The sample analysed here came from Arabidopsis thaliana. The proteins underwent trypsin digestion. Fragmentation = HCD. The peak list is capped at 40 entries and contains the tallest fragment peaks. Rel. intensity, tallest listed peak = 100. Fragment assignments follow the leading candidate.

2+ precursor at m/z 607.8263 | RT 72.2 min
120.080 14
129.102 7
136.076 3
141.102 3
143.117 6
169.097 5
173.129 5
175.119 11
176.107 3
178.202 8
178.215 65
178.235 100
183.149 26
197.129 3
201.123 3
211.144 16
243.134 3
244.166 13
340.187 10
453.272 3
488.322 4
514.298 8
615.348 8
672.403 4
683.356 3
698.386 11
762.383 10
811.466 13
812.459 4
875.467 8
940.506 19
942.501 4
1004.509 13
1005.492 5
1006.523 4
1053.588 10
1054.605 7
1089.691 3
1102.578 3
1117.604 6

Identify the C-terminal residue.
R (arginine).

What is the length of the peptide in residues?
Residue count: 10.

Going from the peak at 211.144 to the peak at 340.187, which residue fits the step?
That is a gap of 129.043, so it matches glutamate (E) (residue mass 129.043).

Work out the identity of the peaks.
175.119: y1
514.298: y4
615.348: y5
762.383: y6
875.467: y7
1004.509: y8
1117.604: y9
211.144: b2
340.187: b3
453.272: b4
698.386: y6-CH4SO
811.466: y7-CH4SO
940.506: y8-CH4SO
1053.588: y9-CH4SO
183.149: a2

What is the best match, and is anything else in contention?
PLELM(ox)TPLER [0.99]

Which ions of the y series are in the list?
y1, y4, y5, y6, y7, y8 and y9.